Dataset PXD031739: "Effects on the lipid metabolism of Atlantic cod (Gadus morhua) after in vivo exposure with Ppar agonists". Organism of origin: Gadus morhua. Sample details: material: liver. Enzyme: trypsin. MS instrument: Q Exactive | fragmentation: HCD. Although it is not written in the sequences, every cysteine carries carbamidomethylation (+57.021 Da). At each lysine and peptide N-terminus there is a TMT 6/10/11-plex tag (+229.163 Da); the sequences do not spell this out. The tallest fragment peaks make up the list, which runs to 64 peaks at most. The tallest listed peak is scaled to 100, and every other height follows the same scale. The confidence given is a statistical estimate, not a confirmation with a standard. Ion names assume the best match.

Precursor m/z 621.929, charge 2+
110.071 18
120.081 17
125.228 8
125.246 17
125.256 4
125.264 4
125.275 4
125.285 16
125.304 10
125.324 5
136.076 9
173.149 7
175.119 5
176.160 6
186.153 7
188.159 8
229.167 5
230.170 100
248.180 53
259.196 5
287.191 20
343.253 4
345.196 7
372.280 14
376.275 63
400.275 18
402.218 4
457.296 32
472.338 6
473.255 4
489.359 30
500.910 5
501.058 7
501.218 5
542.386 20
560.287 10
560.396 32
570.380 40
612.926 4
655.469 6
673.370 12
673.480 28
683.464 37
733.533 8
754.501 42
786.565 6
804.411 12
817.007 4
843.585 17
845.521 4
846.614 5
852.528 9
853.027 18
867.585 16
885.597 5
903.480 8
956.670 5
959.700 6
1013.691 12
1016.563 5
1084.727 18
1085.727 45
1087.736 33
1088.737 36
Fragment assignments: y_1 = 376.275; y_2 = 489.359; y_3 = 560.396; y_4 = 673.480; y_5 = 786.565; y_6 = 843.585; y_7 = 956.670; b_1 = 287.191; b_2 = 400.275; b_3 = 457.296; b_4 = 570.380; b_5 = 683.464; b_6 = 754.501; b_7 = 867.585; y_2-NH3 = 472.338; y_3-H2O = 542.386; y_4-H2O = 655.469; a_1 = 259.196; a_2 = 372.280; prec-H2O++ = 612.926; intact tag = 230.170
Call: GLGILALK
How sure: very strong
PTMs: only the fixed ones | Molecular formula: C53[13C]8H109N11[15N]2O13 | Explained intensity: 52% | Backbone bonds with an ion: 7 of 7 | Organism: Gadus morhua